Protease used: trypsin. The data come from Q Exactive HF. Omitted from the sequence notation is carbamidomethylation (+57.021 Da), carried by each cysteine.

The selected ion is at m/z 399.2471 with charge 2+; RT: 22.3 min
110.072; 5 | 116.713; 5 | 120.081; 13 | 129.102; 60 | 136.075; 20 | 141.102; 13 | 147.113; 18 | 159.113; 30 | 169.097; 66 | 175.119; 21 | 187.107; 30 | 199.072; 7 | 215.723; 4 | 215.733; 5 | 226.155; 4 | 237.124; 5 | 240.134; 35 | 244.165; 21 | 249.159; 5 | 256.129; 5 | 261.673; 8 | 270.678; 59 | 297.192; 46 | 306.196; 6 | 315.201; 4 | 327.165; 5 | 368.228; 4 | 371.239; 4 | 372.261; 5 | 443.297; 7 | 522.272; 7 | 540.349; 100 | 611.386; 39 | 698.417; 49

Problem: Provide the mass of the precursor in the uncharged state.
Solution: 796.480 Da, where the mass equals 2 times (m/z − 1.00728).

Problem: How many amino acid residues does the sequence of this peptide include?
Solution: 8 residues.

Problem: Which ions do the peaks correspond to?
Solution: y1-18 129.102, y1 147.113, a2 159.113, b2-18 169.097, b2 187.107, y2-18 226.155, b3-18 240.134, y2 244.165, internal SAP 256.129, y5^2 270.678, internal PAK 297.192, y6^2 306.196, internal SAPA 327.165, internal APAK 368.228, y3 372.261, y4 443.297, y5 540.349, y6 611.386, y7 698.417

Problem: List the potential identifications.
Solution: VSAPAKPK (0.99)

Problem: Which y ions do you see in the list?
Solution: y1, y2, y3, y4, y5, y6 and y7.

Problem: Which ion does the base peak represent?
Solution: The ion at m/z 540.349 is y5, corresponding to the last 5 residues (PAKPK), charge 1+.

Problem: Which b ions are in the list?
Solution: b2.

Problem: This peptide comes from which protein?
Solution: Contactin-1 (CNTN1, A0A2B4R631), residues 50 to 57.